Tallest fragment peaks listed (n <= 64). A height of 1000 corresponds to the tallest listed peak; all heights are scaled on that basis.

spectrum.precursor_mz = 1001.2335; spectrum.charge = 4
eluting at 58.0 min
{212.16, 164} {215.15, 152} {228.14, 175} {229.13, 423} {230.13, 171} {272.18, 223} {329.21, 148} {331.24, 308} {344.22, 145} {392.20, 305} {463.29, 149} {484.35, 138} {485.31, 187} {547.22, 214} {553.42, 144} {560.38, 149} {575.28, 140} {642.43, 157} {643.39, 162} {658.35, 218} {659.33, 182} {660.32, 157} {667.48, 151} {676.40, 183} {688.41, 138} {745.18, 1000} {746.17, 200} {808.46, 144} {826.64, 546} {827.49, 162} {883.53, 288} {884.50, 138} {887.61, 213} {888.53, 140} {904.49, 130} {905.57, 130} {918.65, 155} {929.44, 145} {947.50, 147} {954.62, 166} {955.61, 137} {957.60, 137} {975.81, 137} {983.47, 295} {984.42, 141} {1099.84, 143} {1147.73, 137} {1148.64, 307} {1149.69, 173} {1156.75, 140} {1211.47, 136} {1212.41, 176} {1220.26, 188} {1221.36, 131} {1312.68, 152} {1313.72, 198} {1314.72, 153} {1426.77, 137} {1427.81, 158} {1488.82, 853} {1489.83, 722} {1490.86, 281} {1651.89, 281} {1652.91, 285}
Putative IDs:
  NNYANVDIIM(ox)QTAVQNSC(cam)NAIYPGWGHASENPALPR (90%)
Calculated monoisotopic mass: 4000.8585 Da | Precursor mass error: +11.6 ppm | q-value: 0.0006 | Source protein: Acetyl-CoA carboxylase, putative (Tb08.10K10.720, Q57YR7) | Residues: 97-132 | Precursor neutral mass: 4000.905 Da | Stretches of unproven order: N5-V6, D7-I8, I9-V14, Q15-C18, A20-I21, P23-W25, G26-H27, S29-E30, P32-L34, P35-R36
Fragment matches:
{212.16, 164}(b_2-NH3) {215.15, 152}(none) {228.14, 175}(none) {229.13, 423}(b_2) {230.13, 171}(none) {272.18, 223}(y_2) {329.21, 148}(none) {331.24, 308}(none) {344.22, 145}(none) {392.20, 305}(b_3) {463.29, 149}(b_4) {484.35, 138}(none) {485.31, 187}(none) {547.22, 214}(none) {553.42, 144}(y_5) {560.38, 149}(none) {575.28, 140}(none) {642.43, 157}(none) {643.39, 162}(none) {658.35, 218}(b_6-H2O) {659.33, 182}(none) {660.32, 157}(none) {667.48, 151}(y_6) {676.40, 183}(b_6) {688.41, 138}(none) {745.18, 1000}(y_14++) {746.17, 200}(none) {808.46, 144}(none) {826.64, 546}(y_15++) {827.49, 162}(none) {883.53, 288}(y_8) {884.50, 138}(y_8 iso1) {887.61, 213}(none) {888.53, 140}(none) {904.49, 130}(b_8) {905.57, 130}(none) {918.65, 155}(y_17++) {929.44, 145}(none) {947.50, 147}(none) {954.62, 166}(y_9) {955.61, 137}(none) {957.60, 137}(none) {975.81, 137}(y_18++) {983.47, 295}(none) {984.42, 141}(none) {1099.84, 143}(none) {1147.73, 137}(none) {1148.64, 307}(y_11) {1149.69, 173}(y_11 iso1) {1156.75, 140}(none) {1211.47, 136}(none) {1212.41, 176}(none) {1220.26, 188}(y_22++) {1221.36, 131}(none) {1312.68, 152}(none) {1313.72, 198}(none) {1314.72, 153}(none) {1426.77, 137}(none) {1427.81, 158}(b_25++) {1488.82, 853}(y_14) {1489.83, 722}(y_14 iso1) {1490.86, 281}(none) {1651.89, 281}(y_15) {1652.91, 285}(y_15 iso1)

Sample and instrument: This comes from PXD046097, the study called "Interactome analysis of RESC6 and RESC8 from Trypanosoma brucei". The sample comes from Trypanosoma brucei. Sample details: strain: procyclic form 29-13; material: mitochondrial extract; extract: streptavidin pulldown of biotinylated proteins; genotype: parental (no TurboID). Protein cleavage by trypsin. The measurements used Orbitrap Fusion Lumos as the mass spectrometer and HCD for fragmentation. Fragments were measured at unit resolution, so match them within 0.5 m/z.